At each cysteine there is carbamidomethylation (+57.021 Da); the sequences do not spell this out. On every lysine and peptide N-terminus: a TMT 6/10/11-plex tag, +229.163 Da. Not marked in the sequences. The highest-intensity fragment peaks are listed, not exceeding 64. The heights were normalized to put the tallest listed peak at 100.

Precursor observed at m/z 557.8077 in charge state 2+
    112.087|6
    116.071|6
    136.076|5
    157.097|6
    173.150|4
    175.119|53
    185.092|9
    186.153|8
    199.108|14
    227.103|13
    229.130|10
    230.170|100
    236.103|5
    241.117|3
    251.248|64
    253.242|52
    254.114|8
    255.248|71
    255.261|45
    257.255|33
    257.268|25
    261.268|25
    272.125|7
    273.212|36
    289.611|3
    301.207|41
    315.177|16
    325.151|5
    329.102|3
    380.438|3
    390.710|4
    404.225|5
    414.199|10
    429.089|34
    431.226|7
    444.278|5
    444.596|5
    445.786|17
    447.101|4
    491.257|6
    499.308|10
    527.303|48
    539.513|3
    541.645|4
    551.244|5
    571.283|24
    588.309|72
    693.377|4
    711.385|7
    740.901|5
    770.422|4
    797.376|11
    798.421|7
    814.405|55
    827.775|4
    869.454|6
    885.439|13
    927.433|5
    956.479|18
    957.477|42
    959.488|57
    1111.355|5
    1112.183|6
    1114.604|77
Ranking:
1. APEPSSAAR (almost certain, 99%)
PTMs: only the fixed ones | Calculated mass: 1113.5981 Da | Explained intensity: 48% | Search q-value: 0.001 | Measured neutral mass: 1113.601 Da | Residues the ladder does not order: P2-E3
Annotated peaks: immonium R-NH3 112.09, y1 175.12, y2-NH3 229.13, whole tag 230.17, internal-PSS-H2O 254.11, internal-PSS 272.13, a1 273.21, b1 301.21, y4 404.23, internal-PSSAA 414.20, y5 491.26, a3 499.31, b3 527.30, y6-NH3 571.28, y6 588.31, b5-H2O 693.38, b5 711.39, a6 770.42, y8-NH3 797.38, b6 798.42, y8 814.41, b7 869.45, precursor 1114.60

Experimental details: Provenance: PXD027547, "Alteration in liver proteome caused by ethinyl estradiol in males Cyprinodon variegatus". The sample was prepared from Cyprinodon variegatus. Sample details: run type: fraction series; material: liver; sex: male; TMT mix: 5 ethinyl estradiol 100 ng/L pools and 5 solvent control (DMSO) pools; time: 7 days exposure. The digestion used trypsin. The peptides were measured on LTQ Orbitrap Elite.